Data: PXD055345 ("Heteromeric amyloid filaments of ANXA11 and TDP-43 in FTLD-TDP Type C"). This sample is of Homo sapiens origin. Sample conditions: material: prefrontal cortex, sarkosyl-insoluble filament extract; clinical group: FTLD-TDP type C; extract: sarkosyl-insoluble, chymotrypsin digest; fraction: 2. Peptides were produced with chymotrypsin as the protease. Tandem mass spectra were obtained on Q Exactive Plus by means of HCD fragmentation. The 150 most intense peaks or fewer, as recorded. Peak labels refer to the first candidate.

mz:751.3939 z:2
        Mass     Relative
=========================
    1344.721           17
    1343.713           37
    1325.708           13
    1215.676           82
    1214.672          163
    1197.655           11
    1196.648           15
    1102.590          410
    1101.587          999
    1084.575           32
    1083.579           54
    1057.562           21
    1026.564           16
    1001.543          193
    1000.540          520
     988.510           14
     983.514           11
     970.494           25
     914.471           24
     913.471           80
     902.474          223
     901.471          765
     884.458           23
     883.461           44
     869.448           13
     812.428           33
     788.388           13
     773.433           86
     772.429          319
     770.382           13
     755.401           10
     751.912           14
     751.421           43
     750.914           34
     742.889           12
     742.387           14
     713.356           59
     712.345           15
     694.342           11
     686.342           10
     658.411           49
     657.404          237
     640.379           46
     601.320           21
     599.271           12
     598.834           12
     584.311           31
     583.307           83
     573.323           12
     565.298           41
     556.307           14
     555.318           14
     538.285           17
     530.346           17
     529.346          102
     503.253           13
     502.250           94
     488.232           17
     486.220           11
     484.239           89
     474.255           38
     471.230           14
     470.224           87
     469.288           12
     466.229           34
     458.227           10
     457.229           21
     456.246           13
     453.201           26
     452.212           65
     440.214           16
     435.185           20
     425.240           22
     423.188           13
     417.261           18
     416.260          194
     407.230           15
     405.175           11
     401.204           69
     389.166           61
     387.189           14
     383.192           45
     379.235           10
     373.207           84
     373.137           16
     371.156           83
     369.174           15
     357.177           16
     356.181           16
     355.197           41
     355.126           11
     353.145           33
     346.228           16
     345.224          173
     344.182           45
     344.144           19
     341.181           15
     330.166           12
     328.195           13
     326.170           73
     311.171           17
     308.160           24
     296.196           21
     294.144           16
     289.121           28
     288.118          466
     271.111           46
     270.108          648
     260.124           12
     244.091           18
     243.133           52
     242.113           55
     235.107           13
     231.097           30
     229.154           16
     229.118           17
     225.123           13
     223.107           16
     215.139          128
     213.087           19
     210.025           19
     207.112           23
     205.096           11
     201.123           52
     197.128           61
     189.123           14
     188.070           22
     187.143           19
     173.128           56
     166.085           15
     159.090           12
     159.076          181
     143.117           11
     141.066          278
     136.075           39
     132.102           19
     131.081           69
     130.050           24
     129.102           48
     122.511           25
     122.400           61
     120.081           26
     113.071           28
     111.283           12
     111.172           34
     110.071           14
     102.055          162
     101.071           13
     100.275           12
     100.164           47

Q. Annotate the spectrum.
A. immonium Q at 101.071, immonium E at 102.055, a2 at 131.081, y1 at 132.102, b2-H2O at 141.066, b2 at 159.076, internal-TV-CO at 173.128, internal-IT-CO at 187.143, y2 at 189.123, internal-IT-H2O at 197.128, internal-TV at 201.123, internal-TE-H2O at 213.087, internal-IT at 215.139, internal-EI-H2O at 225.123, internal-VE at 229.118, internal-TE at 231.097, internal-EI at 243.133, internal-DQ at 244.091, a3 at 260.124, b3-H2O at 270.108, b3-H2O isotope at 271.111, b3 at 288.118, b3 isotope at 289.121, internal-TEI-H2O at 326.170, y3-NH3 at 328.195, internal-TVE at 330.166, internal-VED at 344.144, internal-TEI at 344.182, y3 at 345.224, y3 isotope at 346.228, internal-EDQ-H2O at 355.126, internal-DQL at 357.177, internal-EDQ at 373.137, a4 at 373.207, b4-H2O at 383.192, b4 at 401.204, y4 at 416.260, y4 isotope at 417.261, internal-QLAR at 469.288, a5 at 474.255, b5-H2O at 484.239, internal-EDQL at 486.220, b5 at 502.250, b5 isotope at 503.253, y5 at 529.346, y5 isotope at 530.346, a6 at 573.323, b6-H2O at 583.307, b6-H2O isotope at 584.311, y11-H2O 2+ at 598.834, b6 at 601.320, y6-NH3 at 640.379, y6 at 657.404, y6 isotope at 658.411, b7-H2O at 712.345, parent-H2O 2+ at 742.387, parent-H2O 2+ isotope at 742.889, y7-NH3 at 755.401, y7 at 772.429, y7 isotope at 773.433, y8-H2O at 883.461, y8-H2O isotope at 884.458, y8 at 901.471, y8 isotope at 902.474, y9-NH3 at 983.514, y9 at 1000.540, y9 isotope at 1001.543, y10-H2O at 1083.579, y10-H2O isotope at 1084.575, y10 at 1101.587, y10 isotope at 1102.590, y11 at 1214.672, y11 isotope at 1215.676, y12-H2O at 1325.708, y12 at 1343.713, y12 isotope at 1344.721

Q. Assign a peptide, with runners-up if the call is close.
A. GTEITVEDQLARGL
Chance of being right: 99%
Could also be: none in contention

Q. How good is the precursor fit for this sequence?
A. The error is -3.4 ppm relative to the theoretical m/z of 751.3965.

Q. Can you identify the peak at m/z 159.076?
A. That's b2 at m/z 159.076, in other words the first 2 residues (GT), charge 1+.

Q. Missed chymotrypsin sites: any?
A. No cut occurred after L10, so the count is 1.